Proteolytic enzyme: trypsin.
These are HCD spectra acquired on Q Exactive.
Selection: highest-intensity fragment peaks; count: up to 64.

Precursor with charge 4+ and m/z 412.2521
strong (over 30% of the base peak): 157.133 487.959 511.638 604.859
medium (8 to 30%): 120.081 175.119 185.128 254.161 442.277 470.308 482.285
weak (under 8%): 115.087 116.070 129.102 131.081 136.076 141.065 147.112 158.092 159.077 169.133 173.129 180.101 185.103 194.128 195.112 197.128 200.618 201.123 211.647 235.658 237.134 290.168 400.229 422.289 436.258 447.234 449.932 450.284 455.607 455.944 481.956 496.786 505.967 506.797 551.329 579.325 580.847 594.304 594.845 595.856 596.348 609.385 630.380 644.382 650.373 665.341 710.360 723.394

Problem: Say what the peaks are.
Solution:
175.119,y1 +R
470.308,y4 +PVV
235.658,y4^2
442.277,y8^2
506.797,y9^2 +E
604.859,y11^2 +PV
455.607,y12^3 +R
487.959,y13^3 +P
511.638,y14^3 +A
185.128,b2 +IA
158.092,y1-NH3
609.385,y5-NH3
595.856,y11-H2O^2
596.348,y11-NH3^2
157.133,a2
169.133,internal PV-CO
173.129,internal SL-CO
197.128,internal PV
201.123,internal SL
254.161,internal PR
450.284,internal PRPV
579.325,internal PRPVE
455.944,y12^3+i

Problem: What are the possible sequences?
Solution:
  IAPRPVEGSLRPVVR | firm

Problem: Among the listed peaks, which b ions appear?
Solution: b2.

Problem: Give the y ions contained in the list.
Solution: y1, y4, y8, y9, y11, y12, y13 and y14.

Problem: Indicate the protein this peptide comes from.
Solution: 60S ribosomal protein L13 (TRIADDRAFT_37040, B3RIP5, Trichoplax adhaerens), residues 46 to 60.

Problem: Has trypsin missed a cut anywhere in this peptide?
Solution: Zero.